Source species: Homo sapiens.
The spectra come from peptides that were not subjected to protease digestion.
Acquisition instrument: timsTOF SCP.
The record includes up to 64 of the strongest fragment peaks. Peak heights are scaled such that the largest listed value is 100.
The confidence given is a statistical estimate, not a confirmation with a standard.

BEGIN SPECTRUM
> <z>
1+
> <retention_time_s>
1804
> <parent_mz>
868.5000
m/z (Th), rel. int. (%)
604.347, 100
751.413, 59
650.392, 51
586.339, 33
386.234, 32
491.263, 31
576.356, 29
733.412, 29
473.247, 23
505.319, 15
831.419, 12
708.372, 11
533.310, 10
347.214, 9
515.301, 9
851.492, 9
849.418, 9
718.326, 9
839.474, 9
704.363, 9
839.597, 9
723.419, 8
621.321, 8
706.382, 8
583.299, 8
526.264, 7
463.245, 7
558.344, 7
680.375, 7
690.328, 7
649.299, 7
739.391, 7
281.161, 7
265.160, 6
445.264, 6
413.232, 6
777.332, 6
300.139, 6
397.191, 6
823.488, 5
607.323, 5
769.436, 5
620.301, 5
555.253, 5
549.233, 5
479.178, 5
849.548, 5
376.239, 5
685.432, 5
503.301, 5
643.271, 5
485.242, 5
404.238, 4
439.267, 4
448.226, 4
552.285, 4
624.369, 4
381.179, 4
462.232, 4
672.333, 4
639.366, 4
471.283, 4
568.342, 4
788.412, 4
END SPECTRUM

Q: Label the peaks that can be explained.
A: 265.16 y2 +FV | 650.39 y6 | 347.21 b3 +AFK | 404.24 b4 +G | 491.26 b5 +S | 604.35 b6 +I | 751.41 b7 +F | 386.23 b4-H2O | 473.25 b5-H2O | 586.34 b6-H2O | 733.41 b7-H2O | 376.24 a4 | 576.36 a6 | 723.42 a7 | 851.49 precursor-NH3

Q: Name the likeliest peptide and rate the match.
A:
* AFKGSIFV	almost certain

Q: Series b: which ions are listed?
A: b3, b4, b5, b6 and b7.

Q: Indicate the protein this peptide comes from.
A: Lupus La protein (SSB, P05455), residues 149 to 156.